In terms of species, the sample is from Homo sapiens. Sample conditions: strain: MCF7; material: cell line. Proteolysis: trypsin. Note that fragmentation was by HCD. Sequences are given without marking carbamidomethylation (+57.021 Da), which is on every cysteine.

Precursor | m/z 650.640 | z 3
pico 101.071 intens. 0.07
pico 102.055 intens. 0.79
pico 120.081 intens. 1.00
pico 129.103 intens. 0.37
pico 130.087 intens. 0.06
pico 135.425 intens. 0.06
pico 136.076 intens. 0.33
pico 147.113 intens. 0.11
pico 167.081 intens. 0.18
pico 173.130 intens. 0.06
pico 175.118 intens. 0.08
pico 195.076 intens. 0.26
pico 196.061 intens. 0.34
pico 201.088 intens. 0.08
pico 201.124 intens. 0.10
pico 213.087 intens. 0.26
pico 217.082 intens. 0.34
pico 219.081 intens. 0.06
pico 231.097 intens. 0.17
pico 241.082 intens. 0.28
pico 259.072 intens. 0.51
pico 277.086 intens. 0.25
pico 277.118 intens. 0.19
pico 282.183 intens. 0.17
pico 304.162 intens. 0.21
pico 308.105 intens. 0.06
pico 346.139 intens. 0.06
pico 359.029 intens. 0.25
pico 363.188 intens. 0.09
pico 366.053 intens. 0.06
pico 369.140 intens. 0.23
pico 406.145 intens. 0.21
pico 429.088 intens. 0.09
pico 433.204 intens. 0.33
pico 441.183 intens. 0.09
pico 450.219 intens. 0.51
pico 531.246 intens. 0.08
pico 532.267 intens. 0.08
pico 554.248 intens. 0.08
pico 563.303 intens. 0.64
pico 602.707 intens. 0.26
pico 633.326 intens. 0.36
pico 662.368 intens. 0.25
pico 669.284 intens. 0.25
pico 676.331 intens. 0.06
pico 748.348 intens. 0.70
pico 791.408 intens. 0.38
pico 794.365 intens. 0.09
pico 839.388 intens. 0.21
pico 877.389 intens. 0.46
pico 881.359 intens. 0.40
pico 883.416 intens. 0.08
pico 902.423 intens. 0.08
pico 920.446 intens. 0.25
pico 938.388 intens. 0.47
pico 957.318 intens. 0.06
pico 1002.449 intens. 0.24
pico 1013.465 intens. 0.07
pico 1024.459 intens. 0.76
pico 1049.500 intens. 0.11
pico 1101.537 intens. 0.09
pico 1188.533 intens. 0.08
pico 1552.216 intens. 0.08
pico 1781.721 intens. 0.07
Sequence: EEQLKN[+0.9840]SAEEEVLSSEK - probable, 85%; none of these - outside chance, 15%
Mods: deamidation on N6 | Molecular formula: C80H132N20O36 | Monoisotopic mass: 1948.9113 Da | Organism: Homo sapiens | Residues whose order the peaks leave open: E1-A8, S15-E16
Peak labels:
ion	m/z
imm. Q	101.071
a1	102.055
y1-H2O	129.103
y1-NH3	130.087
y1	147.113
a2	231.097
b2-H2O	241.082
y3	363.188
b3-H2O	369.140
y4	450.219
y5	563.303
y6	662.368
y7	791.408
b14²⁺	794.365
b8-H2O	883.416
b16²⁺	902.423
y8	920.446
y9	1049.500